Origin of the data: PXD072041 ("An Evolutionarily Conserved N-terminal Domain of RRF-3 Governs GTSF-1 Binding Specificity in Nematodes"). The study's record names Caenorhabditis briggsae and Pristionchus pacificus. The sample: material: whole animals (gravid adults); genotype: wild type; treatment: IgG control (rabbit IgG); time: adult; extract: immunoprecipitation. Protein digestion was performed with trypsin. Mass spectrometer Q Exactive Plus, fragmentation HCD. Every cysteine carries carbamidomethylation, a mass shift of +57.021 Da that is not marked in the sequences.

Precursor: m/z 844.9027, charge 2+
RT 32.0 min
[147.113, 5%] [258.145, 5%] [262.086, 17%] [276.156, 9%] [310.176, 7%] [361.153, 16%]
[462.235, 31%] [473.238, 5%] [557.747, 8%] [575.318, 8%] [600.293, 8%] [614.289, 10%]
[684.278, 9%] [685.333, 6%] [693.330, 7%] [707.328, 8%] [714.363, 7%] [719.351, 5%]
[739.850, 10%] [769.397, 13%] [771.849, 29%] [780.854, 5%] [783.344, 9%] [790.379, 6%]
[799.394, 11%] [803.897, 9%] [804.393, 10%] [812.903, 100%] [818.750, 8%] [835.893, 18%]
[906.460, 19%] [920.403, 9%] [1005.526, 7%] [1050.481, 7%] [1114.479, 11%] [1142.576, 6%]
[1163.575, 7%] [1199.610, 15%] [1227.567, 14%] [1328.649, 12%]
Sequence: M(+15.99)NVEGHVHGHIWEK
Confidence: very high
Other contenders: -
PTMs: oxidation on M1
Share of listed intensity explained: 82%
Backbone bonds with an ion: 11 of 13
Measured neutral mass: 1687.791 Da
Stretches of unproven order: M1-N2, G9-H10
Assigned peaks:
ion	m/z
y1	147.113
y2	276.156
y3	462.235
y4	575.318
y6	769.397
y7	906.460
y8	1005.526
y9	1142.576
y10	1199.610
y11	1328.649
y12++	714.363
b2	262.086
b3	361.153
b6	684.278
b7	783.344
b8	920.403
b10	1114.479
b10++	557.747
b11	1227.567
b11++	614.289
b12++	707.328
b13++	771.849
y2-H2O	258.145
b7-CH4SO	719.351
b10-CH4SO	1050.481
b11-CH4SO	1163.575
parent-CH4SO++	812.903
parent-H2O++	835.893